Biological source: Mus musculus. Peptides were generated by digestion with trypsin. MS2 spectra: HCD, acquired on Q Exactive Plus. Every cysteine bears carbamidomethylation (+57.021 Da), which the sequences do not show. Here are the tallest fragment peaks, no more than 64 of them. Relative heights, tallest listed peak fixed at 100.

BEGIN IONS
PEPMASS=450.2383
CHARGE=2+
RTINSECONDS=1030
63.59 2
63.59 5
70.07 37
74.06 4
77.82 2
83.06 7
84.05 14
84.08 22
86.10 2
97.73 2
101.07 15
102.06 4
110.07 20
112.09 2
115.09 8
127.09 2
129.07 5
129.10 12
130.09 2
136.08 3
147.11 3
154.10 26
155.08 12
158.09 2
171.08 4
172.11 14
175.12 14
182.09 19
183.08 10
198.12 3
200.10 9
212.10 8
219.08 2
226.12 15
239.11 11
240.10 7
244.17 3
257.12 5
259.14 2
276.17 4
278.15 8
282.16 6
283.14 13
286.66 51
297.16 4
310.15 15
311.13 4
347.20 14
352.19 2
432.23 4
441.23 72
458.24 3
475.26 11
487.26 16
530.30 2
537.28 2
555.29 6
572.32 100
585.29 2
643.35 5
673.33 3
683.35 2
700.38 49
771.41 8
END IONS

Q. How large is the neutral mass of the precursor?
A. 898.462 Da, the result of (m/z minus 1.00728) times 2.

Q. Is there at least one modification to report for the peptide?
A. No, nothing to report.

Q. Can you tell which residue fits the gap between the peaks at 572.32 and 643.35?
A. That is a gap of 71.03, so it matches alanine (A) (residue mass 71.04).

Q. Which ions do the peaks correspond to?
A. {"y1 +R": 175.12, "y2 +T": 276.17, "y3 +A": 347.20, "y4 +Q": 475.26, "y5 +P": 572.32, "y5^2+": 286.66, "y6 +A": 643.35, "y7 +G": 700.38, "y8 +A": 771.41, "b2 +QA": 200.10, "b3 +G": 257.12, "y1-NH3": 158.09, "y2-NH3": 259.14, "y4-NH3": 458.24, "y5-NH3": 555.29, "y5-NH3^2+": 278.15, "y7-NH3": 683.35, "b2-H2O": 182.09, "b2-NH3": 183.08, "b3-H2O": 239.11, "b3-NH3": 240.10, "b4-H2O": 310.15, "a1": 101.07, "a2": 172.11, "parent-H2O^2+": 441.23, "internal AG": 129.07, "internal PQ-CO": 198.12, "internal PQ": 226.12, "internal APQ": 297.16, "imm P": 70.07, "imm T": 74.06, "imm Q-NH3": 84.05, "imm R-NH3": 112.09}

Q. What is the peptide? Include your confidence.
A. QAGAPQATR (confidence 99%)

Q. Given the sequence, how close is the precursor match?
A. Error 0.0 ppm vs. calculated m/z 450.2383.